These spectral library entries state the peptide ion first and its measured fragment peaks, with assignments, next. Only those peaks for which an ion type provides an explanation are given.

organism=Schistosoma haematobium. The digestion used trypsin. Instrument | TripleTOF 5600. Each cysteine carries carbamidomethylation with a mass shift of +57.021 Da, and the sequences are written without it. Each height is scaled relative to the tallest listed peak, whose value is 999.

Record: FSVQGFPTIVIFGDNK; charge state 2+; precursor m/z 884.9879
<pre>
	(207.1108 206) a2
	(217.0916 243) b2-H2O
	(235.1026 470) b2
	(261.1559 176) y2
	(312.1912 363) PTI internal
	(316.1637 206) b3-H2O
	(333.1627 177) QGF internal
	(334.1740 117) b3
	(411.2621 275) PTIV internal
	(433.2153 235) y4
	(434.1750 148) FGDN internal
	(501.2436 96) b5-H2O
	(524.3480 184) PTIVI internal
	(580.2786 558) y5
	(648.3258 147) b6-H2O
	(693.3668 360) y6
	(792.4420 235) y7
	(905.5491 117) y8
	(1103.6219 999) y10
	(1250.7198 147) y11
	(1307.7316 265) y12
	(1435.7761 67) y13
</pre>
Match probability: 0.99